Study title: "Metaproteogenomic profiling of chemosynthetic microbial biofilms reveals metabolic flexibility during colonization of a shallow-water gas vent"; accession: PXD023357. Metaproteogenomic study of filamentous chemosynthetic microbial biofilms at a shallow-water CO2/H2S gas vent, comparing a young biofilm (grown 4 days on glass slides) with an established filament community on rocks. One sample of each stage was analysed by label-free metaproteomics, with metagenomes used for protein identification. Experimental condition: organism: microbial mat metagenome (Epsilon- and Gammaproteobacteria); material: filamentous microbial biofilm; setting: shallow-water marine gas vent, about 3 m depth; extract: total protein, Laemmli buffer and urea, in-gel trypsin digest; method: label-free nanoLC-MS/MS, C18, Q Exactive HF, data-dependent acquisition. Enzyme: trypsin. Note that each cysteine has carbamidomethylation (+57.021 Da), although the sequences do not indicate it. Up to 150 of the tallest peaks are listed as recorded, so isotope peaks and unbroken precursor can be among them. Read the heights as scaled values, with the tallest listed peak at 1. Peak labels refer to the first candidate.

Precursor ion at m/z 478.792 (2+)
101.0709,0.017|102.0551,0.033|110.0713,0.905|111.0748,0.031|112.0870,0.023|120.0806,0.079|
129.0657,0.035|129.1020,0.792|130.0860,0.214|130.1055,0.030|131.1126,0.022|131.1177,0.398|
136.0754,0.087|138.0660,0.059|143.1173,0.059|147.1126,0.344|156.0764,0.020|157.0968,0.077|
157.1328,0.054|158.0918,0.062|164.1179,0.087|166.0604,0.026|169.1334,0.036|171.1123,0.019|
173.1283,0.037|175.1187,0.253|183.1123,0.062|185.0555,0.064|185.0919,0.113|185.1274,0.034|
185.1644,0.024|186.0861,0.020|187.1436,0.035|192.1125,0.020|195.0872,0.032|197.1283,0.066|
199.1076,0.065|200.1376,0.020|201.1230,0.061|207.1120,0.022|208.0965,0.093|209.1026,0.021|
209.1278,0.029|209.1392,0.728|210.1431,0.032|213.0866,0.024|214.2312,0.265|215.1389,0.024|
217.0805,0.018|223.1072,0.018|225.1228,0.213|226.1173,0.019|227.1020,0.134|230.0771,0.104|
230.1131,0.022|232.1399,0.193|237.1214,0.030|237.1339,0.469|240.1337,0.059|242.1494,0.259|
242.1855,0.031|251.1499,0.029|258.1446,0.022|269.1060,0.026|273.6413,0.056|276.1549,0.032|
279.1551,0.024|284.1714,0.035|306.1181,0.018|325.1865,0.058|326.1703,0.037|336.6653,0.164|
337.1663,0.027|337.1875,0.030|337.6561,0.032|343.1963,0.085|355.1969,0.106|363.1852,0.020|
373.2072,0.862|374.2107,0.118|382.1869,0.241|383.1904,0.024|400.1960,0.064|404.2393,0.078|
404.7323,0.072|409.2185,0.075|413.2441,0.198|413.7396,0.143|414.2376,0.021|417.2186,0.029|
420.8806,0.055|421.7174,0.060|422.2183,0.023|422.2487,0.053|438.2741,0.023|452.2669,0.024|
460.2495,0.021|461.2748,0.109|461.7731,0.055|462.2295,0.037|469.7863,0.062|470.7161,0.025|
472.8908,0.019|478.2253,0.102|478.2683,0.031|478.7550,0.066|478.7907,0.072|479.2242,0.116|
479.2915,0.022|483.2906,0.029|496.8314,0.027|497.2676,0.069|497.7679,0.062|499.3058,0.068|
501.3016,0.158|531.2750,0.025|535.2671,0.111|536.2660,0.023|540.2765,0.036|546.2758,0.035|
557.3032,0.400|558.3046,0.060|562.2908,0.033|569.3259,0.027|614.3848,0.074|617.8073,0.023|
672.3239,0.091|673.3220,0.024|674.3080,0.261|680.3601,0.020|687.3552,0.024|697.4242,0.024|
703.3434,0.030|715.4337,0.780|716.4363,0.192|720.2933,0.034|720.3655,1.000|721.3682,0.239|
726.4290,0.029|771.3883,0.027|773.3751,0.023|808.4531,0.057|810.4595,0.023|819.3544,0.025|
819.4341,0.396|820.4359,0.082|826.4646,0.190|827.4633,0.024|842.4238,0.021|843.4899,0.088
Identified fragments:
ion	m/z
y3	373.2072
y1-H2O	129.1020
y6	715.4337
y1	147.1126
b2	242.1494
y1-NH3	130.0860
b2-NH3	225.1228
y7-H2O++	413.2441
y6 isotope	716.4363
y7-NH3	826.4646
y4	501.3016
y7-NH3++	413.7396
y3 isotope	374.2107
y3-H2O	355.1969
y7	843.4899
b3	343.1963
y5	614.3848
precursor++	478.7907
precursor-H2O++	469.7863
b3-H2O	325.1865
y7++	422.2487
b3-NH3	326.1703
E immonium	102.0551
y2	276.1549
y1-H2O isotope	130.1055
y4-H2O	483.2906
y7-NH3 isotope	827.4633
y6-H2O	697.4242
b4-H2O	438.2741
precursor++ isotope	479.2915
y2-H2O	258.1446
y7-NH3++ isotope	414.2376
Q immonium	101.0709
Peptide: LQTLKPEK
Match confidence: secure
Next best: none close
Modified residues: none; Molecular formula: C43H77N11O13; Share of listed intensity explained: 34%; Bond coverage: 7 of 7; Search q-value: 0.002; Observed mass: 955.569 Da; Residues the ladder does not order: none